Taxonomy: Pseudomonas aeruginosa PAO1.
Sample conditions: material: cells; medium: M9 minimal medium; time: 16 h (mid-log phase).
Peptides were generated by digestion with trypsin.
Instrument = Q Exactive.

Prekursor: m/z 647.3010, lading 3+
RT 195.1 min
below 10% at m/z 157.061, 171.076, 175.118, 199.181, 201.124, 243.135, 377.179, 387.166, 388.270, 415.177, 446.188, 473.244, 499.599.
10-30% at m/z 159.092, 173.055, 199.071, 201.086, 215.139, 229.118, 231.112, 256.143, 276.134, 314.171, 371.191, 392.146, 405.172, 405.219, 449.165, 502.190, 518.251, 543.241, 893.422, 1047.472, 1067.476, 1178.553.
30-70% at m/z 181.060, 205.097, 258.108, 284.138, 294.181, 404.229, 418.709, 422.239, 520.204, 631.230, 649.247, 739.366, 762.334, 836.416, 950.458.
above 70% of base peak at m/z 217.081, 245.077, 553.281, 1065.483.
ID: DEFGAELLDGGPWMQFK
Probability: 99%
Lower-ranked matches: n/a
Modifications: none | Calculated mass: 1938.8822 Da | Precursor mass error: -0.5 ppm | Intensity explained: 87% | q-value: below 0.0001 | Protein: Isocitrate dehydrogenase [NADP] (icd, Q02NB5) | Residues: 253-269 | Organism: Pseudomonas aeruginosa | Neutral mass: 1938.881 Da | Residues the ladder does not order: D1-E2, F16-K17
Fragment matches: 159.092 Imm-W, 173.055 DG internal, 201.086 AE internal, 201.124 LD-28 internal, 205.097 FG internal, 215.139 EL-28 internal, 217.081 a2, 229.118 LD internal, 243.135 EL internal, 245.077 b2, 256.143 PW-28 internal, 258.108 GAE internal, 276.134 QF internal, 284.138 PW internal, 294.181 y2, 314.171 AEL internal, 371.191 GAEL internal, 392.146 b3, 404.229 y3-18, 405.219 y3-17, 415.177 PWM internal, 418.709 y6^2, 422.239 y3, 446.188 WMQ internal, 449.165 b4, 502.190 b5-18, 520.204 b5, 543.241 PWMQ internal, 553.281 y4, 631.230 b6-18, 649.247 b6, 739.366 y5, 762.334 b7, 836.416 y6, 893.422 y7, 950.458 y8, 1047.472 b10, 1065.483 y9, 1178.553 y10